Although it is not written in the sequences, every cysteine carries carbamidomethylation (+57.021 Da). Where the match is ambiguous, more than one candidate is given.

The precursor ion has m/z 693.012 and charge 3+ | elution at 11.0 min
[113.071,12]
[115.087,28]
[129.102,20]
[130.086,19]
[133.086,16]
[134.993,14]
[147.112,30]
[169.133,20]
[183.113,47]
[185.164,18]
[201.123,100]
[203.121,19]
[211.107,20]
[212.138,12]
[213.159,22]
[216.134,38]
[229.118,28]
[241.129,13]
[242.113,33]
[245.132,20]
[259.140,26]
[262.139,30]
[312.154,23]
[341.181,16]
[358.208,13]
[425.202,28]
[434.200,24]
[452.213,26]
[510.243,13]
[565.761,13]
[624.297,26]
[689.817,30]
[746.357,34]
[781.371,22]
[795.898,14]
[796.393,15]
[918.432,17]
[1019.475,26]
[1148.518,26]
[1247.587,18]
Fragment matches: y1 +K (147.112), y2 +D (262.139), y3 +Y (425.202), y6 +NEI (781.371), y7 +H (918.432), y8 +T (1019.475), y8^2 (510.243), y9 +E (1148.518), y10 +V (1247.587), y10^2 (624.297), y11^2 +M (689.817), y12^2 +L (746.357), y13^2 +V (795.898), b2 +EV (229.118), y1-H2O (129.102), y1-NH3 (130.086), y9-H2O^2 (565.761), b2-H2O (211.107), b3-H2O (312.154), a2 (201.123), internal VL-CO (185.164), internal VL (213.159), internal TR(cit)-H2O (241.129), internal LM (245.132), internal TR(cit) (259.140), internal VTR(cit) (358.208), y13^2 isotope (796.393)
Best candidate: EVTR(cit)VLMVETHNEIYDK, probability 0.99
PTMs: citrullination on R4 | Theoretical neutral mass: 2076.0198 Da | Bond coverage: 12 of 16 | Taxon: Homo sapiens | Observed mass: 2076.014 Da | Order not shown by the fragments: E1-V2, T3-R4, N12-I14

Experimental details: Organism of origin: Homo sapiens. Experimental condition: material: recombinant latency-associated peptide of TGF-beta1; treatment: PAD2 citrullination. Proteins were cut into peptides with trypsin. Note that fragmentation was by HCD.